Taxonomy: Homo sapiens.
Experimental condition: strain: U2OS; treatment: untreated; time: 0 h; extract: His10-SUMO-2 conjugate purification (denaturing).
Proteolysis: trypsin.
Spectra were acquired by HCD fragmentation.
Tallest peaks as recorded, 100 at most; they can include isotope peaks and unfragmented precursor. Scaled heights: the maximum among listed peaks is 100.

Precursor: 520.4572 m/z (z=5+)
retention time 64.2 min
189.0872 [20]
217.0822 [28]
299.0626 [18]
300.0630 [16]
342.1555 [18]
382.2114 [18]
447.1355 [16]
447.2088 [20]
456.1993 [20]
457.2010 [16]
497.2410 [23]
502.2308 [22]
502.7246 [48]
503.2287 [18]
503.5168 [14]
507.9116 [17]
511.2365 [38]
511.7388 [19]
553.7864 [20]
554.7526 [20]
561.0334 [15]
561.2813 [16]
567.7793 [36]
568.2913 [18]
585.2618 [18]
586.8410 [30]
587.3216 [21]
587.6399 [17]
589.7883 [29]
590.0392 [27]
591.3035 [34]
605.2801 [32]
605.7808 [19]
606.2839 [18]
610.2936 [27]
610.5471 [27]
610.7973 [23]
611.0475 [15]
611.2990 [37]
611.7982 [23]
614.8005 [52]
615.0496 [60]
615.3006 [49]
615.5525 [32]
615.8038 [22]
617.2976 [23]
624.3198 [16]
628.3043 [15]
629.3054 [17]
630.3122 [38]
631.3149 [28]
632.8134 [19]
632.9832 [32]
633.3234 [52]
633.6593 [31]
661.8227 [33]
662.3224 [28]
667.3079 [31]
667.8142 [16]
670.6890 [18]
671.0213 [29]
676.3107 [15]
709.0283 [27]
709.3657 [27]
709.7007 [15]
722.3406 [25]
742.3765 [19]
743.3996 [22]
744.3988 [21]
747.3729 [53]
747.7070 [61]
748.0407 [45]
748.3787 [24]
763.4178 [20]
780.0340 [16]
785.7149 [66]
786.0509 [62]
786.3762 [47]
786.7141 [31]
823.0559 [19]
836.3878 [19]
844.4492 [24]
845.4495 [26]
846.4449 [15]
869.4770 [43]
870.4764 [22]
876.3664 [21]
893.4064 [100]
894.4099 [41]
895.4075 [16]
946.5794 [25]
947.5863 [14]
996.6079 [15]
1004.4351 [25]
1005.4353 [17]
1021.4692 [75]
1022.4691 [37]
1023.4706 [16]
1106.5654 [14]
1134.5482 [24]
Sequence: AATDDDLHRINELIQGNMQRC[Carbamidomethyl]K (0.99)
PTMs: carbamidomethylation on C21 | Elemental formula: C105H176N36O37S2 | Precursor error: +2.2 ppm | Bond coverage: 11 of 21 | Source protein: Histone deacetylase complex subunit SAP130 (SAP130, Q9H0E3) | Position in protein: 982-1003 | Protein's organism: Homo sapiens | Order taken from the database: A1-T3, L7-E12, Q19-K22
Ions assigned: {"447.1355": "internal TDDD", "447.2088": "y7²⁺", "502.7246": "y8-NH3²⁺", "503.2287": "y8-NH3²⁺ 13C", "511.2365": "y8²⁺", "511.7388": "y8²⁺ 13C", "567.7793": "y9²⁺", "591.3035": "y4", "624.3198": "y10²⁺", "667.3079": "b12-H2O²⁺", "667.8142": "b12-H2O²⁺ 13C", "670.6890": "y16³⁺", "671.0213": "y16³⁺ 13C", "676.3107": "b12²⁺", "709.0283": "y17³⁺", "709.3657": "y17³⁺ 13C", "709.7007": "y17³⁺ 13C2", "722.3406": "y5", "747.3729": "y18³⁺", "747.7070": "y18³⁺ 13C", "748.0407": "y18³⁺ 13C2", "748.3787": "y18³⁺ 13C3", "785.7149": "y19³⁺", "786.0509": "y19³⁺ 13C", "836.3878": "y6", "893.4064": "y7", "894.4099": "y7 13C", "895.4075": "y7 13C2", "1004.4351": "y8-NH3", "1005.4353": "y8-NH3 13C", "1021.4692": "y8", "1022.4691": "y8 13C", "1023.4706": "y8 13C2", "1134.5482": "y9"}